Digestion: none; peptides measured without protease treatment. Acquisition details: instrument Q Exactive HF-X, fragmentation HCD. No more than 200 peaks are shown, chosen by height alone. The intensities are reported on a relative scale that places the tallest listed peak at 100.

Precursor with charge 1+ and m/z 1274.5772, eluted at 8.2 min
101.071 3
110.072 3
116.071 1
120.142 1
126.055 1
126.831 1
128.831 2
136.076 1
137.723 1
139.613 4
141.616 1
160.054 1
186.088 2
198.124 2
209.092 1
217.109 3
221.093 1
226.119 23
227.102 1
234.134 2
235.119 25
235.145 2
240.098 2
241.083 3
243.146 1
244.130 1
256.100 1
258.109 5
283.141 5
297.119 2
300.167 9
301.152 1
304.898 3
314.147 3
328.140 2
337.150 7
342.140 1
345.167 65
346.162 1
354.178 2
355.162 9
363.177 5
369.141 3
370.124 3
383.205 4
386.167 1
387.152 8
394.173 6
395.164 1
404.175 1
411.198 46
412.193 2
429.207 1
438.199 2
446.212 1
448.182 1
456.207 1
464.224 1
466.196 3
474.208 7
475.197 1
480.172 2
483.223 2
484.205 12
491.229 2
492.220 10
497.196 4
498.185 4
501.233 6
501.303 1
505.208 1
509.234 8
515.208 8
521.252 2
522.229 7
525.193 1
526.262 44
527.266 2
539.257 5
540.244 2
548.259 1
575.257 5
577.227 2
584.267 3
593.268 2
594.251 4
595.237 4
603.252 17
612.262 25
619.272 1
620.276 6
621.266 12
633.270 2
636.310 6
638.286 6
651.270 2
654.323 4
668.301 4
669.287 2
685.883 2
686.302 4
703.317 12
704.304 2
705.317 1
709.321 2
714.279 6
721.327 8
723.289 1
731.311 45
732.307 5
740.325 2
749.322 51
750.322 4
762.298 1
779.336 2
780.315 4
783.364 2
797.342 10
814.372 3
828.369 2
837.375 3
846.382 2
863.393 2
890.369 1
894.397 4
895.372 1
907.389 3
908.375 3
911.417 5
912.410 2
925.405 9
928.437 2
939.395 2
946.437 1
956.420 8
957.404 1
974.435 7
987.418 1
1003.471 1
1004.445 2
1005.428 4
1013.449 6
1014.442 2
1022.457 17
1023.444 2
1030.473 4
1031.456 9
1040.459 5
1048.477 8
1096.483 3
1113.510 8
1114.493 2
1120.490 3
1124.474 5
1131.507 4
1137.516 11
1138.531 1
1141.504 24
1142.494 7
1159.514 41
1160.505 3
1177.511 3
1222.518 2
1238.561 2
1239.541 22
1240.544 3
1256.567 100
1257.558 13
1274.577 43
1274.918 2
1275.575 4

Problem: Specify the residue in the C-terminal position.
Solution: Proline, written P.

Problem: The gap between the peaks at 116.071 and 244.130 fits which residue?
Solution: It works out to 128.059, which fits glutamine (Q) (residue mass 128.059).

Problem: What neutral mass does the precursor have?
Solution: Using (m/z − 1.00728) × 1, the mass is 1273.570 Da.

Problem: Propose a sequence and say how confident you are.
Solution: HPQEEQPQGQP
Conf.: 99%

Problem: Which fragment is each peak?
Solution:
| m/z | ion |
|---|---|
| 116.071 | y1 |
| 244.130 | y2 |
| 301.152 | y3 |
| 429.207 | y4 |
| 526.262 | y5 |
| 654.323 | y6 |
| 783.364 | y7 |
| 1040.459 | y9 |
| 1137.516 | y10 |
| 235.119 | b2 |
| 363.177 | b3 |
| 492.220 | b4 |
| 621.266 | b5 |
| 749.322 | b6 |
| 846.382 | b7 |
| 974.435 | b8 |
| 1031.456 | b9 |
| 1159.514 | b10 |
| 226.119 | y2-H2O |
| 283.141 | y3-H2O |
| 411.198 | y4-H2O |
| 509.234 | y5-NH3 |
| 894.397 | y8-H2O |
| 895.372 | y8-NH3 |
| 1022.457 | y9-H2O |
| 1023.444 | y9-NH3 |
| 1120.490 | y10-NH3 |
| 603.252 | b5-H2O |
| 731.311 | b6-H2O |
| 828.369 | b7-H2O |
| 956.420 | b8-H2O |
| 957.404 | b8-NH3 |
| 1013.449 | b9-H2O |
| 1141.504 | b10-H2O |
| 464.224 | a4 |
| 593.268 | a5 |
| 721.327 | a6 |
| 946.437 | a8 |
| 1256.567 | p-H2O |
| 1274.577 | p |
| 186.088 | int(QG) |
| 240.098 | int(QE-H2O) |
| 258.109 | int(QE) |
| 314.147 | int(QGQ) |
| 337.150 | int(PQE-H2O) |
| 354.178 | int(QPQ) |
| 355.162 | int(PQE) |
| 369.141 | int(QEE-H2O) |
| 387.152 | int(QEE) |
| 483.223 | int(EQPQ) |
| 484.205 | int(PQEE) |
| 515.208 | int(QEEQ) |
| 612.262 | int(PQEEQ) |
| 101.071 | immonium Q |
| 110.072 | immonium H |
| 527.266 | y5 M+1 |
| 750.322 | b6 M+1 |
| 1275.575 | p M+1 |

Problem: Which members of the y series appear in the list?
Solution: y1, y2, y3, y4, y5, y6, y7, y9 and y10.